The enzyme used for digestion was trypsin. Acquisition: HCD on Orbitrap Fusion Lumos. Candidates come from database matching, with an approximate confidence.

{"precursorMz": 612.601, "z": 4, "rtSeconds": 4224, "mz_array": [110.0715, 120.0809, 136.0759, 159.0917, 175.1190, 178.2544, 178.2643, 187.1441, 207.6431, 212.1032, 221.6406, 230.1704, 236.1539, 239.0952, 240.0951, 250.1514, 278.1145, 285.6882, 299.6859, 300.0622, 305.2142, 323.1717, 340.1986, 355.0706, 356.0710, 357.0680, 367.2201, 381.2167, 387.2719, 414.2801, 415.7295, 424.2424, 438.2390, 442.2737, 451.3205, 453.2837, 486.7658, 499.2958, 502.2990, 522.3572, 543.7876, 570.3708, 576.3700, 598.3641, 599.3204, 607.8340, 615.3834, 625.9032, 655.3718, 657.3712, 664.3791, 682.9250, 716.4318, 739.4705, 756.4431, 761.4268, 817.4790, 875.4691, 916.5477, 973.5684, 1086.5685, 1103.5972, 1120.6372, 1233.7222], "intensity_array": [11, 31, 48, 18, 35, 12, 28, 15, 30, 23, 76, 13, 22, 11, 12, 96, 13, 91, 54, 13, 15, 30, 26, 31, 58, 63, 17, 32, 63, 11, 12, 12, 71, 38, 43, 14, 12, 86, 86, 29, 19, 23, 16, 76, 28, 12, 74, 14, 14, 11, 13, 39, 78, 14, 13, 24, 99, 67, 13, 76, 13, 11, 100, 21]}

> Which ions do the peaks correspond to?
imm. H	110.07
imm. F	120.08
imm. Y	136.08
y1	175.12
internal NP	212.10
internal YN	278.11
y5-NH3(2+)	299.69
cleaved tag	305.21
y3	387.27
y4	502.30
b8-NH3(2+)	599.32
b8(2+)	607.83
y5	615.38
b9-H2O(2+)	655.37
b9(2+)	664.38
y6	716.43
y7	817.48
y8	916.55
y9	973.57
y10	1120.64
y11	1233.72

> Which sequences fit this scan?
HGVYNPNK[+304.2071]IFGVTTLDIVR [99%]

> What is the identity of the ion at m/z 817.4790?
mz=817.4790; ion=y7; description=the last 7 residues (TTLDIVR), charge 1+

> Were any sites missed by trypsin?
1, C-terminal to K8.

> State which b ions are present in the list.
b8 and b9.

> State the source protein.
Malate dehydrogenase, mitochondrial (Mdh2, P08249), residues 158 to 176.